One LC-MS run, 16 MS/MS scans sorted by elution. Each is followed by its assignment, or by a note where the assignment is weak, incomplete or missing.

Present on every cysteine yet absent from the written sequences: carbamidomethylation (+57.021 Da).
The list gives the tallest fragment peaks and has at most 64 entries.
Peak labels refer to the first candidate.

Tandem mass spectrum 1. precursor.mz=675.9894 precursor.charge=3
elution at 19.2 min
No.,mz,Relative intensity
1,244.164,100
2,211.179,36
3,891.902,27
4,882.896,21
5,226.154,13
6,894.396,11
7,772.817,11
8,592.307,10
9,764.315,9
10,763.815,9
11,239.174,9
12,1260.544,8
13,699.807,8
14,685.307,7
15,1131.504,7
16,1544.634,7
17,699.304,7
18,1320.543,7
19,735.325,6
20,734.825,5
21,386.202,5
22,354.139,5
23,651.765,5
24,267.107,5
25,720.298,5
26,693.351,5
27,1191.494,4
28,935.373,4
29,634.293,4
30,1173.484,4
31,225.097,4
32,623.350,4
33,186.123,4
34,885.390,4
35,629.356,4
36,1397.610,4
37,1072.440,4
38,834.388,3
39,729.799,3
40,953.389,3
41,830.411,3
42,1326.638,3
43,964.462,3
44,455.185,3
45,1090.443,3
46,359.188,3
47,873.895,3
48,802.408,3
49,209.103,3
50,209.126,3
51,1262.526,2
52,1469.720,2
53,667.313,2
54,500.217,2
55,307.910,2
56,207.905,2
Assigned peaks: 209.103 -> int HA, 211.179 -> a2, 225.097 -> int SH, 226.154 -> y2-H2O, 239.174 -> b2, 244.164 -> y2, 267.107 -> int HE, 354.139 -> int SHE, 359.188 -> y3, 386.202 -> int AAKD, 455.185 -> int SHET, 592.307 -> b5, 629.356 -> y6, 634.293 -> y17^3, 667.313 -> y12^2, 693.351 -> b6, 699.304 -> b12^2, 699.807 -> b12^2+i, 734.825 -> b13^2, 735.325 -> b13^2+i, 830.411 -> b7, 834.388 -> b15^2, 882.896 -> b16-H2O^2, 885.390 -> y16-H2O^2, 891.902 -> b16^2, 894.396 -> y16^2, 1131.504 -> b10, 1260.544 -> b11, 1397.610 -> b12
Possible sequences:
- (+26.02)-VISHETHGEDEHAAKDPK, fairly high
Observed mass: 2024.946 Da

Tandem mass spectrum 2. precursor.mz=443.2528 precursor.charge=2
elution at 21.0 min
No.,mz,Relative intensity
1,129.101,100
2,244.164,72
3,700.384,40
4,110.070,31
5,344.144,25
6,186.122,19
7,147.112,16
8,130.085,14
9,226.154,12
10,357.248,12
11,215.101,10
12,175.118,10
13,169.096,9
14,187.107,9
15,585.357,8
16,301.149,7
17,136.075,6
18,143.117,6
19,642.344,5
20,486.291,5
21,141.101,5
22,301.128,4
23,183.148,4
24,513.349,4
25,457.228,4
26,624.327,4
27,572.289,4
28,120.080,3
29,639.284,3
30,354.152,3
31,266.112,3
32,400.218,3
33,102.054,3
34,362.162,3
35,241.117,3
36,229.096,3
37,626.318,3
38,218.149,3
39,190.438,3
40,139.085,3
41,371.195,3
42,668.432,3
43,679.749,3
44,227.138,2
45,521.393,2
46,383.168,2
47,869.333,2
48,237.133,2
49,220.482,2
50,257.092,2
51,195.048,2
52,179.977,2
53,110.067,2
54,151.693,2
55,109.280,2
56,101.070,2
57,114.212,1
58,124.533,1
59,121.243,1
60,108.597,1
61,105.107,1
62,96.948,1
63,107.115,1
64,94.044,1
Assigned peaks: 102.054 -> Imm-E, 129.101 -> y1-H2O, 130.085 -> y1-NH3, 147.112 -> y1, 169.096 -> b2-NH3, 186.122 -> b2, 187.107 -> int DV-CO, 215.101 -> int DV, 226.154 -> y2-H2O, 227.138 -> y2-NH3, 244.164 -> y2, 301.149 -> b3, 344.144 -> int DVE, 357.248 -> y3, 400.218 -> b4, 457.228 -> int DVEL, 486.291 -> y4, 585.357 -> y5, 624.327 -> b6-H2O, 642.344 -> b6, 700.384 -> y6
Possible sequences:
- GKDVELPK, high
Molecular formula: C39H68N10O13 | Observed mass: 884.491 Da

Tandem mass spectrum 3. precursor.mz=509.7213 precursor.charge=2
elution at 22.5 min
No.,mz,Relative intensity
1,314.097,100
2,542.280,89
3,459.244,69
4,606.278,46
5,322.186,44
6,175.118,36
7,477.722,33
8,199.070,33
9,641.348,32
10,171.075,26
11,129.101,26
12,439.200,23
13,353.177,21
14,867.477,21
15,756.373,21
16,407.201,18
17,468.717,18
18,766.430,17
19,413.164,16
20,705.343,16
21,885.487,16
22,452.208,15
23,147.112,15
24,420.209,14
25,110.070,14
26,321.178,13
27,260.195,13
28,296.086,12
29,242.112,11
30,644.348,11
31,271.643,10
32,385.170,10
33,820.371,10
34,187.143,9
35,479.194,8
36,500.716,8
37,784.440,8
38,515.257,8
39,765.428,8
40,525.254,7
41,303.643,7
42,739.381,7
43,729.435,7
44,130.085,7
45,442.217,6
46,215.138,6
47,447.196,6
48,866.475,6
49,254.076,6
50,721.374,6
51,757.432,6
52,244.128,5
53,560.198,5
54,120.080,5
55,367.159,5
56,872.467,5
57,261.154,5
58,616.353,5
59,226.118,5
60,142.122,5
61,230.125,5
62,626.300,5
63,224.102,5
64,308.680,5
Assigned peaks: 110.070 -> Imm-H, 120.080 -> Imm-F, 171.075 -> a2, 175.118 -> y1, 199.070 -> b2, 271.643 -> y4-CH4SO^2, 296.086 -> b3-H2O, 303.643 -> y4^2, 314.097 -> b3, 321.178 -> y5-CH4SO^2, 322.186 -> y2, 353.177 -> y5^2, 385.170 -> a4, 407.201 -> y7-CH4SO^2, 413.164 -> b4, 439.200 -> y7^2, 442.217 -> y3-NH3, 459.244 -> y3, 477.722 -> precursor-CH4SO^2, 500.716 -> precursor-H2O^2, 542.280 -> y4-CH4SO, 560.198 -> b5, 606.278 -> y4, 641.348 -> y5-CH4SO, 705.343 -> y5, 756.373 -> y6-CH4SO, 820.371 -> y6
Possible sequences:
- (+26.02)-DGDVM(+15.99)HFR, fairly high
Observed mass: 1017.428 Da

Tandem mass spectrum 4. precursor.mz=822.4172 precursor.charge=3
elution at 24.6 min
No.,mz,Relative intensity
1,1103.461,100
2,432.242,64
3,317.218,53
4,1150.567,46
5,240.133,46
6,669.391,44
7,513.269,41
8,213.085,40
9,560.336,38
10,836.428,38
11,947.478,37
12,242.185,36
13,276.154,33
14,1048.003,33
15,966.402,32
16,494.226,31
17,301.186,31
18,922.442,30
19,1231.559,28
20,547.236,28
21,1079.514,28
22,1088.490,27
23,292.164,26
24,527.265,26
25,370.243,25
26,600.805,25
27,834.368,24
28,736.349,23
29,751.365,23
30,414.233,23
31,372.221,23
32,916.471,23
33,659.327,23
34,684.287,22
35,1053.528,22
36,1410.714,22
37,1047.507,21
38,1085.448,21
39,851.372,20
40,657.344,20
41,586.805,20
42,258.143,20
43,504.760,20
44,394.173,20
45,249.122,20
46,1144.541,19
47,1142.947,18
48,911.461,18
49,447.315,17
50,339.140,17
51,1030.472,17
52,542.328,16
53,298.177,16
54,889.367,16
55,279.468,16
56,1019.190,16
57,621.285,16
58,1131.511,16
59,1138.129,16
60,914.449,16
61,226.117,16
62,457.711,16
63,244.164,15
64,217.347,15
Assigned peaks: 242.185 -> b2, 317.218 -> y3, 339.140 -> int SHN, 370.243 -> b3, 414.233 -> y4-H2O, 432.242 -> y4, 527.265 -> b9^2, 542.328 -> y5-H2O, 560.336 -> y5, 600.805 -> b10^2, 657.344 -> b11^2, 916.471 -> b8, 947.478 -> y8-NH3, 1047.507 -> y18^2, 1048.003 -> y18^2+i, 1053.528 -> b9, 1150.567 -> y10, 1410.714 -> y12
Possible sequences:
- IKQHSHNAHFLADQFEKDGLK isolated at M+2, fairly high
Molecular formula: C110H167N33O32 | Observed mass: 2464.230 Da (M+2 peak)

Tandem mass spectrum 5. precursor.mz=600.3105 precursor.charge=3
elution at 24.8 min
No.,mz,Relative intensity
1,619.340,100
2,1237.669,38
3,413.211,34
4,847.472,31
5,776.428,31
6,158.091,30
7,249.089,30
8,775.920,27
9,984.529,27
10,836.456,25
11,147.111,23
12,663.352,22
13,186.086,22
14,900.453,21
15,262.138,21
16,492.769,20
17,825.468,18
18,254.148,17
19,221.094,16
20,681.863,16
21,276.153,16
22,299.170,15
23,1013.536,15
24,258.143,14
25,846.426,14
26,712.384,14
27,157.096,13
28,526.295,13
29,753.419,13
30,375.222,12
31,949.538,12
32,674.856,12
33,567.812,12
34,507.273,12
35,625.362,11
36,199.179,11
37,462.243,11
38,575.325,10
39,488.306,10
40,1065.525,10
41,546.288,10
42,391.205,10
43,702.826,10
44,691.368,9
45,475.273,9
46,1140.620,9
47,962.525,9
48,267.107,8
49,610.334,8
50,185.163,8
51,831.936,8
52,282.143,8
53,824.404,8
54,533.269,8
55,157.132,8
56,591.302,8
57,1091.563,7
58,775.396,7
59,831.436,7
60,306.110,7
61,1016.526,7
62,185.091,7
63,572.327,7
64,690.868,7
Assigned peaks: 147.111 -> y1, 157.096 -> int GV, 185.091 -> b2-CH4SO, 221.094 -> a2, 249.089 -> b2, 254.148 -> int PGV, 258.143 -> y2-H2O, 267.107 -> int HE, 276.153 -> y2, 306.110 -> b3, 391.205 -> int PGVH, 413.211 -> y3, 462.243 -> int PGVHA, 492.769 -> y8^2, 526.295 -> y4, 575.325 -> int PGVHAI, 610.334 -> y11-H2O^2, 619.340 -> y11^2, 663.352 -> y5, 681.863 -> y12-H2O^2, 690.868 -> y12^2, 691.368 -> y12^2+i, 775.920 -> y14^2, 776.428 -> y6, 847.472 -> y7, 984.529 -> y8, 1140.620 -> y10, 1237.669 -> y11
Possible sequences:
- M(+15.99)TGLE(+14.02)PGVHAIHIHEK, fairly high
Molecular formula: C79H127N23O23S | Observed mass: 1797.910 Da

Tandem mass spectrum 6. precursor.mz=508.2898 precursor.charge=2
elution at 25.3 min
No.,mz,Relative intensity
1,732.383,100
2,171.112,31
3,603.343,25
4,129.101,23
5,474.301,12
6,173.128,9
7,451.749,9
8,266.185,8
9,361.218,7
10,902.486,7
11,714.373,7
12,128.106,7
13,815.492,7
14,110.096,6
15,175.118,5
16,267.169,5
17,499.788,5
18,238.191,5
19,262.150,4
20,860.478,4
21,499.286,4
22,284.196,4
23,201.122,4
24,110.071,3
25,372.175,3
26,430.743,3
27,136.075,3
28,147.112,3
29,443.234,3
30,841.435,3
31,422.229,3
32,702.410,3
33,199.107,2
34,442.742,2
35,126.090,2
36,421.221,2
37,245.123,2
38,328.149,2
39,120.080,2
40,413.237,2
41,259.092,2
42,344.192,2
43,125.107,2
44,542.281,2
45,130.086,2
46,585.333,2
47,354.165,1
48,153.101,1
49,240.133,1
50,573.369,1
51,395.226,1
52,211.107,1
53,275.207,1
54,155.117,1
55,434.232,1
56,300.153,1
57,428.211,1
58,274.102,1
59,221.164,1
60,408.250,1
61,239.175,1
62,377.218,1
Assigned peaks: 128.106 -> a1, 175.118 -> y1, 245.123 -> y2-NH3, 259.092 -> int EE, 262.150 -> y2, 266.185 -> b2-H2O, 267.169 -> b2-NH3, 284.196 -> b2, 344.192 -> y3-NH3, 354.165 -> int EEI-H2O, 361.218 -> y3, 372.175 -> int EEI, 395.226 -> b3-H2O, 413.237 -> b3, 422.229 -> y7-NH3^2, 430.743 -> y7^2, 474.301 -> y4, 499.286 -> precursor-H2O^2, 542.281 -> b4, 585.333 -> y5-H2O, 603.343 -> y5, 714.373 -> y6-H2O, 732.383 -> y6, 860.478 -> y7
Possible sequences:
- (+42.01)-LKEEIVSR, fairly high
Molecular formula: C44H78N12O15 | Observed mass: 1014.565 Da

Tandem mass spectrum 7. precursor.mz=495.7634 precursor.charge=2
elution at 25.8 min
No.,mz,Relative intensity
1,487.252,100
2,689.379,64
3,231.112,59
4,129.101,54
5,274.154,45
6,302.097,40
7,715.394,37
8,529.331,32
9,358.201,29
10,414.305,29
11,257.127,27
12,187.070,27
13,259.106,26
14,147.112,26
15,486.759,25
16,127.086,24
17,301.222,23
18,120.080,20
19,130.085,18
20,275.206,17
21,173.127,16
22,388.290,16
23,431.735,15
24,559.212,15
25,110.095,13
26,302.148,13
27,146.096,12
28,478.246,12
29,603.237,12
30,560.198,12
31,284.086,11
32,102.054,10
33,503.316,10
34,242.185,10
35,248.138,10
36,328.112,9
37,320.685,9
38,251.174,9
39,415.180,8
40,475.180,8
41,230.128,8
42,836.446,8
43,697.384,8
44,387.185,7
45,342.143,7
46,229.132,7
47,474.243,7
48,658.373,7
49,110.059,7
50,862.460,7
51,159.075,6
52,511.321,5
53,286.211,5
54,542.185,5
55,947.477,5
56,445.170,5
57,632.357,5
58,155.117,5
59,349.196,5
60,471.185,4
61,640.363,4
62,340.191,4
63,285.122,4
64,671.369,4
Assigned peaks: none
Possible sequences: unidentified
Observed mass: 989.512 Da

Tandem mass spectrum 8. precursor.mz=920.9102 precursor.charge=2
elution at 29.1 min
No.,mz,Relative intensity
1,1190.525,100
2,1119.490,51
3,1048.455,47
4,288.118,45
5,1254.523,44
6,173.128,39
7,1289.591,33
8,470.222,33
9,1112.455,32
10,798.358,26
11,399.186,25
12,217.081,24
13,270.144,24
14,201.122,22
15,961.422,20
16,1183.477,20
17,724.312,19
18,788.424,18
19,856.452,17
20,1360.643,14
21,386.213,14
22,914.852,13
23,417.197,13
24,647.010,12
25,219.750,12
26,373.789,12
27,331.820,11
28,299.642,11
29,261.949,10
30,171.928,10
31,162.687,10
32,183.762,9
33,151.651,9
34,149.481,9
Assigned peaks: 173.128 -> a2, 201.122 -> b2, 270.144 -> b3-H2O, 288.118 -> int SEA, 386.213 -> y4-CH4SO, 399.186 -> b4-H2O, 417.197 -> b4, 470.222 -> b5-H2O, 798.358 -> y7-CH4SO, 961.422 -> y8-CH4SO, 1048.455 -> y9-CH4SO, 1112.455 -> y9, 1119.490 -> y10-CH4SO, 1183.477 -> y10, 1190.525 -> y11-CH4SO, 1254.523 -> y11, 1289.591 -> y12-CH4SO
Possible sequences:
- SLSEAVAASYGW(+31.99)HGAM(+15.99)R, very low
Observed mass: 1839.806 Da

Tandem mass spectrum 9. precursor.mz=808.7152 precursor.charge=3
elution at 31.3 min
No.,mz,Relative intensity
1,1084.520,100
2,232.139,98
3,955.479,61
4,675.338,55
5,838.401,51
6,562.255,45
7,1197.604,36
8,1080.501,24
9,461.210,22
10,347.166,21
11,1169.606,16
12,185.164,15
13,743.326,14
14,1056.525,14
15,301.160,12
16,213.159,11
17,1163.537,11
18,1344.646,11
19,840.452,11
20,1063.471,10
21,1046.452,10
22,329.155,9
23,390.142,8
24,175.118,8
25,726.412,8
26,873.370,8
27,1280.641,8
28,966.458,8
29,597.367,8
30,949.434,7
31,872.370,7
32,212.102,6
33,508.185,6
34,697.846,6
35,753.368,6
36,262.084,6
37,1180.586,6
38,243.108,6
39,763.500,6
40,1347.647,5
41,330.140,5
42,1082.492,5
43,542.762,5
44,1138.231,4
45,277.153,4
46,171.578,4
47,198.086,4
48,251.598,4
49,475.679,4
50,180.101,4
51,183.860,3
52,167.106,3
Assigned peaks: 175.118 -> y1, 185.164 -> a2, 213.159 -> b2, 232.139 -> y2, 243.108 -> int NQ, 262.084 -> int M(+15.99)N, 277.153 -> int YL, 329.155 -> y3-H2O, 330.140 -> y3-NH3, 347.166 -> y3, 390.142 -> int M(+15.99)NQ, 461.210 -> y4, 542.762 -> b9^2, 562.255 -> y5, 597.367 -> b5, 675.338 -> y6, 726.412 -> b6, 838.401 -> y7, 840.452 -> b7, 949.434 -> y8-NH3, 955.479 -> b8, 966.458 -> y8, 1056.525 -> a9, 1063.471 -> y9-NH3, 1080.501 -> y9, 1084.520 -> b9, 1163.537 -> y10-CH4SO, 1169.606 -> a10, 1180.586 -> b10-NH3, 1197.604 -> b10, 1280.641 -> b11-CH4SO, 1344.646 -> b11
Possible sequences:
- IVLRDENDELM(+15.99)NQYLTNN(+0.98)GR, high
Molecular formula: C100H162N30O38S | Observed mass: 2423.124 Da

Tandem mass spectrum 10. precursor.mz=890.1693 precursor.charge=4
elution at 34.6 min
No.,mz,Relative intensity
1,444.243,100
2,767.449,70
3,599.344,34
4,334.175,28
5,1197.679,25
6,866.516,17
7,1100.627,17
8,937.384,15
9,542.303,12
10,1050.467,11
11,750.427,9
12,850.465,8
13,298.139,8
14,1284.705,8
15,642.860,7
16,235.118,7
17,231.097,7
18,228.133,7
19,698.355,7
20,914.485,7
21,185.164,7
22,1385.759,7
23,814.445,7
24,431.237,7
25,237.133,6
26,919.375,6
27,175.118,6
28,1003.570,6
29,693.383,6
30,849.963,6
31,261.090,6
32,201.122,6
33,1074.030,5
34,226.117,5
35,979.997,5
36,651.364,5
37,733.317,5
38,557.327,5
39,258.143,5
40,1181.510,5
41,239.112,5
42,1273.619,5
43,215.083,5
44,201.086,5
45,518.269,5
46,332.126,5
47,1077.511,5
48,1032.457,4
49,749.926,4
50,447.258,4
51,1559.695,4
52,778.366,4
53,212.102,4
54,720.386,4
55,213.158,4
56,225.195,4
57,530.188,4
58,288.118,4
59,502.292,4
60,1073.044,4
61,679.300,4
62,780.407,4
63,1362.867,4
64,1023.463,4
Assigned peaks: 175.118 -> y1, 201.086 -> int EA, 231.097 -> a2, 235.118 -> int PH, 237.133 -> int HV, 261.090 -> int EM, 288.118 -> int TEG, 332.126 -> int MEA, 431.237 -> int PPHV, 502.292 -> y9^2, 542.303 -> y5, 599.344 -> y11^2, 642.860 -> y12^2, 693.383 -> y13^2, 733.317 -> b6-H2O, 749.926 -> y14^2, 750.427 -> y7-NH3, 767.449 -> y7, 814.445 -> y15^2, 849.963 -> y16^2, 850.465 -> y16^2+i, 866.516 -> y8, 914.485 -> y17^2, 919.375 -> b8-H2O, 937.384 -> b8, 979.997 -> y18^2, 1003.570 -> y9, 1032.457 -> b9-H2O, 1050.467 -> b9, 1073.044 -> y20^2, 1100.627 -> y10, 1181.510 -> b10, 1197.679 -> y11, 1284.705 -> y12, 1385.759 -> y13
Possible sequences:
- EESKNYADIMTEGEMEAELTSPPHVPKPVGNR isolated at M+2, high
Molecular formula: C151H239N41O54S2 | Observed mass: 3556.648 Da (M+2 peak)

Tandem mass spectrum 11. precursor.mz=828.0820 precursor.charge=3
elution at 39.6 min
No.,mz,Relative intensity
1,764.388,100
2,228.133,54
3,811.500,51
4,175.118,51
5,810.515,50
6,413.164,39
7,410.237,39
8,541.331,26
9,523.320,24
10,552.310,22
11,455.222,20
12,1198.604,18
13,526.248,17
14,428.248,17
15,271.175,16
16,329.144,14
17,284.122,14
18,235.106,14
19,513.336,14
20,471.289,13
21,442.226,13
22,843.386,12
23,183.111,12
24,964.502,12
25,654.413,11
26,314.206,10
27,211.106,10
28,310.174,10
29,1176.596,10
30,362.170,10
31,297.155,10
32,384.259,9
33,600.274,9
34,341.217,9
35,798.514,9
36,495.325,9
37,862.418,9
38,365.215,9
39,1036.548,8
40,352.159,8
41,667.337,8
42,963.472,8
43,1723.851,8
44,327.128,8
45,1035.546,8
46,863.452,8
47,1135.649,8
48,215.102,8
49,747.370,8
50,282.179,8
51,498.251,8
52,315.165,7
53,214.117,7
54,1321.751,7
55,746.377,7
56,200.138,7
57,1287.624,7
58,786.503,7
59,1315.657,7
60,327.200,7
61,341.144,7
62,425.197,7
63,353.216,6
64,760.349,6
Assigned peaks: 200.138 -> a2, 211.106 -> b2-NH3, 228.133 -> b2, 284.122 -> int PGE, 310.174 -> y2, 327.128 -> int PN(+0.98)N, 327.200 -> b3, 329.144 -> int NVD, 362.170 -> int DVF, 413.164 -> int PGEE, 425.197 -> b4-NH3, 442.226 -> b4, 455.222 -> int PN(+0.98)NK, 526.248 -> int PGEEI, 552.310 -> y4, 667.337 -> y5, 764.388 -> y6, 862.418 -> y15^2, 863.452 -> y7, 964.502 -> y8, 1035.546 -> y9, 1036.548 -> y9+i, 1198.604 -> y10, 1723.851 -> y15
Possible sequences:
- INVDVFAPGEEIYATVPN(+0.98)NKYK, fairly high
Molecular formula: C114H172N26O36 | Observed mass: 2481.224 Da

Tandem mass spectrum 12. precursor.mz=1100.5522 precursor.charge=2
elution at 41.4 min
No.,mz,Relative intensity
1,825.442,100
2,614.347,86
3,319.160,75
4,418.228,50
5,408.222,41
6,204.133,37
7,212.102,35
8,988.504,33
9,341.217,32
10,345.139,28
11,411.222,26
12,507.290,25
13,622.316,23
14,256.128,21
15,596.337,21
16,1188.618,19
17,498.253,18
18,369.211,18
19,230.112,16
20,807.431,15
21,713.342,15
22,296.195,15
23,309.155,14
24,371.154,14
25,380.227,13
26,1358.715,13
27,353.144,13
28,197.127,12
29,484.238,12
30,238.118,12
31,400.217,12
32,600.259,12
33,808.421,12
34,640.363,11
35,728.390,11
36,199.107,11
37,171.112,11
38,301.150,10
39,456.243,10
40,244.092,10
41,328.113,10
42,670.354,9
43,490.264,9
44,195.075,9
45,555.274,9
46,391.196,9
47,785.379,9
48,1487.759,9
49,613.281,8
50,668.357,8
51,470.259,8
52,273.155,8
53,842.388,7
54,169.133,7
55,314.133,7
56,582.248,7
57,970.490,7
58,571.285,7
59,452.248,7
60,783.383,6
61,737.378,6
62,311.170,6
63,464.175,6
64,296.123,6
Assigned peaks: 169.133 -> int PV-CO, 171.112 -> int GI, 197.127 -> int PV, 199.107 -> int PT, 204.133 -> y2, 212.102 -> b2-H2O, 230.112 -> b2, 238.118 -> int PTG-H2O, 244.092 -> int QD, 256.128 -> int PTG, 296.123 -> int DPT-H2O, 296.195 -> int PVV, 301.150 -> y3-H2O, 309.155 -> int PNP, 311.170 -> int NPV, 314.133 -> int DPT, 319.160 -> y3, 328.113 -> b3-NH3, 345.139 -> b3, 369.211 -> int PTGI, 371.154 -> int DPTG, 400.217 -> y4-H2O, 408.222 -> int PNPV, 411.222 -> int PVVN(+0.98), 418.228 -> y4, 498.253 -> int PTGIE, 507.290 -> int PNPVV, 555.274 -> int PTGIEG, 582.248 -> b6-H2O, 600.259 -> b6, 614.347 -> y6, 622.316 -> int PNPVVN(+0.98), 713.342 -> b7, 728.390 -> y7, 808.421 -> y8-NH3, 825.442 -> y8, 842.388 -> b8, 988.504 -> y9, 1188.618 -> y11, 1358.715 -> y13, 1487.759 -> y14
Possible sequences:
- TQDPTGIEGLSLYPNPVVN(+0.98)GK, high
Molecular formula: C97H154N24O34 | Observed mass: 2199.090 Da

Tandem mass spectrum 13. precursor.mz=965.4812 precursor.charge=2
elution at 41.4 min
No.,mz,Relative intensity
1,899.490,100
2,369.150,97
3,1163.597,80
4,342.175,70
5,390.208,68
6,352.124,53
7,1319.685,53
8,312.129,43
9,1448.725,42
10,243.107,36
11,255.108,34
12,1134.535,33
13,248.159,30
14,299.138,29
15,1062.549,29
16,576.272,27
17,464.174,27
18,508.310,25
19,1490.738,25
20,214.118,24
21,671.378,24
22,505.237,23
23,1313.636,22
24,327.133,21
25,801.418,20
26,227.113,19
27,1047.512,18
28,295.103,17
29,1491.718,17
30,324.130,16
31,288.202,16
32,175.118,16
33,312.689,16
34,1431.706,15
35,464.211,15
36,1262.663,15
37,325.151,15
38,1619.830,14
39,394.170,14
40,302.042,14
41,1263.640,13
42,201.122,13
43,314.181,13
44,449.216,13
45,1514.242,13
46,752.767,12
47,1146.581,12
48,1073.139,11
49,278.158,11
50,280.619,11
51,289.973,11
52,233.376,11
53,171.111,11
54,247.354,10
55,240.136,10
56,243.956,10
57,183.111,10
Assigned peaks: 171.111 -> int GI, 175.118 -> y1, 183.111 -> int VT-H2O, 201.122 -> int VT, 227.113 -> a2, 255.108 -> b2, 295.103 -> b3-NH3, 312.129 -> b3, 342.175 -> int NGGI, 352.124 -> b4-NH3, 369.150 -> b4, 390.208 -> y3, 505.237 -> y4, 576.272 -> y5, 801.418 -> y15-NH3^2, 899.490 -> y8, 1062.549 -> y9, 1146.581 -> y10-NH3, 1163.597 -> y10, 1262.663 -> y11, 1319.685 -> y12, 1431.706 -> y13-NH3, 1448.725 -> y13
Possible sequences:
- (+26.02)-NNGGIEGVTYPILADTNR, medium
Observed mass: 1928.948 Da

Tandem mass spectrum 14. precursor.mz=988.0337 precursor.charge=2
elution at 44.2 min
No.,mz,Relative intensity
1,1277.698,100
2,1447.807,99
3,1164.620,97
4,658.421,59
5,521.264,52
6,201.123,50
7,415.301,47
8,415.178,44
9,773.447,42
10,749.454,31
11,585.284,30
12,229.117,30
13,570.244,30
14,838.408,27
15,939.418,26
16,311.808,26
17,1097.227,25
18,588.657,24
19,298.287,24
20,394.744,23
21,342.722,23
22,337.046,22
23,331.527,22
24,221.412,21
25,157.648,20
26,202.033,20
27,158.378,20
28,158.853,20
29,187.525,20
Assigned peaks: 201.123 -> a2, 229.117 -> b2, 415.178 -> b4, 415.301 -> y3, 585.284 -> b6, 658.421 -> y5, 773.447 -> y6, 1164.620 -> y9, 1277.698 -> y10, 1447.807 -> y12
Possible sequences:
- DIEGIGIIYLDDKDIVR(+28.03), medium
- DIEGIGIIYLDDK(+28.03)DIVR, very low
Observed mass: 1974.053 Da

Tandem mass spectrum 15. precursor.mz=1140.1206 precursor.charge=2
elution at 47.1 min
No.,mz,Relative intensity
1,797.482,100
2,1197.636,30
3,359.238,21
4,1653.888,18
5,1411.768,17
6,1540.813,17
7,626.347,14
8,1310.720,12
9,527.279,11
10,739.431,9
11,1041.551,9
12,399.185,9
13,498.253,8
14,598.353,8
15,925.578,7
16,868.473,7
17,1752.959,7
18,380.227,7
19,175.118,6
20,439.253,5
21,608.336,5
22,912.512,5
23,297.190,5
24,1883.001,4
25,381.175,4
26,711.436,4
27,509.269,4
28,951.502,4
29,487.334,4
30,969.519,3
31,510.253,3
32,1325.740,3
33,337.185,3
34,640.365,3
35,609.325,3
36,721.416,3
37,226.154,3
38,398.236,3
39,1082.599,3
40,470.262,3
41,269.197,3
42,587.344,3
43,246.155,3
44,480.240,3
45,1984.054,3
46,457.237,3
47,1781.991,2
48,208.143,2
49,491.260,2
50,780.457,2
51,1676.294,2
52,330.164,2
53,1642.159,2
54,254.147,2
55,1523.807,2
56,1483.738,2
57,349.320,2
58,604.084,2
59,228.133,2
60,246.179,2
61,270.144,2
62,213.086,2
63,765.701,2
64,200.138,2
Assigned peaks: 175.118 -> y1, 208.143 -> b2-H2O, 213.086 -> int DP, 226.154 -> b2, 246.155 -> y2, 269.197 -> a3, 297.190 -> b3, 330.164 -> int TEV, 359.238 -> y3, 380.227 -> b4-H2O, 398.236 -> b4, 439.253 -> int DPIL, 457.237 -> y4-NH3, 509.269 -> b5-H2O, 510.253 -> b5-NH3, 527.279 -> b5, 587.344 -> y5, 598.353 -> a6, 608.336 -> b6-H2O, 609.325 -> b6-NH3, 626.347 -> b6, 711.436 -> a7, 721.416 -> b7-H2O, 739.431 -> b7, 780.457 -> y7-NH3, 797.482 -> y7, 868.473 -> b8, 912.512 -> y8, 951.502 -> b9-H2O, 969.519 -> b9, 1041.551 -> y9, 1082.599 -> b10, 1197.636 -> y11, 1310.720 -> y12, 1411.768 -> y13, 1540.813 -> y14, 1653.888 -> y15, 1752.959 -> y16
Possible sequences:
- (+26.02)-KAATEVLETLGVEDPILDIAR, fairly high
Observed mass: 2278.227 Da

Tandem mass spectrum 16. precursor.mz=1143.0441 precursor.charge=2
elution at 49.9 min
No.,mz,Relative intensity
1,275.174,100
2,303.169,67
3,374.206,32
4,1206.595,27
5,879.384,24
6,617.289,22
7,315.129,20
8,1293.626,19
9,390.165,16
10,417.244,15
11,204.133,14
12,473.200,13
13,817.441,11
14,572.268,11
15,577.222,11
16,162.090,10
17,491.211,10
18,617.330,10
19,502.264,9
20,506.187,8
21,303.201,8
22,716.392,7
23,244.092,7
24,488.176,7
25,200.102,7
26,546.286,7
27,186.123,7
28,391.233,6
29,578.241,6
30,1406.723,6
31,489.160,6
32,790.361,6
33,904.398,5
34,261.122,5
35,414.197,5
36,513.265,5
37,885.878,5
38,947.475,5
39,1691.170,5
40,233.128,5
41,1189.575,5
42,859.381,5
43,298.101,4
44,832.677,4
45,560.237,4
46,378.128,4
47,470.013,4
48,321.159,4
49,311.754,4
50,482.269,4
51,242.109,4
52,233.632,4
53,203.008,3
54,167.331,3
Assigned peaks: 162.090 -> a1, 186.123 -> y2-H2O, 200.102 -> int AQ, 204.133 -> y2, 233.128 -> int PY-CO, 244.092 -> int QD, 261.122 -> int PY, 275.174 -> a2, 303.169 -> b2, 303.201 -> y3, 315.129 -> int AQD, 374.206 -> b3, 378.128 -> int DFD, 390.165 -> int PYE, 414.197 -> int VAEN, 417.244 -> y4, 491.211 -> int DFDL, 502.264 -> b4, 506.187 -> int QDFD, 546.286 -> y5, 617.289 -> b5, 716.392 -> y7, 817.441 -> y8, 879.384 -> b7, 1189.575 -> y11-NH3, 1206.595 -> y11, 1293.626 -> y12, 1406.723 -> y13
Possible sequences:
- (+26.02)-YLAQDFDLSPYETVAENVGK, fairly high
Observed mass: 2284.074 Da

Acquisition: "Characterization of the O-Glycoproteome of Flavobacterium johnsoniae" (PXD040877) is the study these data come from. Taxon: Flavobacterium johnsoniae UW101. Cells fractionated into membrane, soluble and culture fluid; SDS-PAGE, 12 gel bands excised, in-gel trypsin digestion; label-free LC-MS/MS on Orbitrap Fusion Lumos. Recorded for this sample: strain: UW101; material: soluble fraction; extract: SDS-PAGE gel bands, trypsin digest. Cleaved with trypsin. MS instrument: Orbitrap Fusion Lumos.